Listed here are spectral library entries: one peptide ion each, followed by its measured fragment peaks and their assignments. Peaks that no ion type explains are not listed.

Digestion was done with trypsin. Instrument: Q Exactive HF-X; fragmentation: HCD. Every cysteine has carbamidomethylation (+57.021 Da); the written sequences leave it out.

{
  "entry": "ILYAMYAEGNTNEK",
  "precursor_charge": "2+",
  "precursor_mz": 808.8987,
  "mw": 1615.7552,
  "msms": [[129.1042, 72, "y1-H2O"], [130.0885, 56, "y1-NH3"], [136.0776, 114, "Y immonium"], [147.1149, 144, "y1"], [199.1833, 999, "a2"], [227.1786, 449, "b2"], [258.1482, 37, "y2-H2O"], [276.1586, 57, "y2"], [348.1982, 51, "internal-LYA"], [366.1524, 50, "internal-YAM"], [373.1730, 72, "y3-NH3"], [461.2831, 48, "b4"], [479.2410, 47, "internal-LYAM"], [491.2513, 34, "y4"], [662.3186, 91, "y6"], [791.3649, 103, "y7"], [862.4013, 148, "y8"], [1025.4672, 172, "y9"], [1156.5088, 119, "y10"], [1227.5509, 88, "y11"]]
}
Conf.: 99%